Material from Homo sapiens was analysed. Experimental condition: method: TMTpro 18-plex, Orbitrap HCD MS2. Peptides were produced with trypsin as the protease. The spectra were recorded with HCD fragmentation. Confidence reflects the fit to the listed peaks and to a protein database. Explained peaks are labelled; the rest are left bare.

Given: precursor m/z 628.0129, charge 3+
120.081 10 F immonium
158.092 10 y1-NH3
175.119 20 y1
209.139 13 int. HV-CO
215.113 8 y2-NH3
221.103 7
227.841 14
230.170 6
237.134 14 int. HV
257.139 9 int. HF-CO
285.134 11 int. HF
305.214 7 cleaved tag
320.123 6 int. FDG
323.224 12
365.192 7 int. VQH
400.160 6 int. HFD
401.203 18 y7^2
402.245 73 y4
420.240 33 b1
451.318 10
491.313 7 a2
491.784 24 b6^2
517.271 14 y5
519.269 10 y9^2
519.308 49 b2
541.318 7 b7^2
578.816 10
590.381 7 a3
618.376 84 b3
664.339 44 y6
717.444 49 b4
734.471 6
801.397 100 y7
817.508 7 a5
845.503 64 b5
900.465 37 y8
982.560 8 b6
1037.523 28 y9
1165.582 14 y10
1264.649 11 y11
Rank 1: [TMTpro]-DVVVQHVHFDGLGR [near certain]
Elemental formula: C78[13C]7H133N23[15N]2O23 | Calculated mass: 1881.0182 Da | Precursor error: -0.7 ppm | Backbone bonds with an ion: 11 of 13 | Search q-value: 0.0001 | Source protein: Sorting and assembly machinery component 50 homolog (SAMM50, Q9Y512) | Neutral mass: 1881.017 Da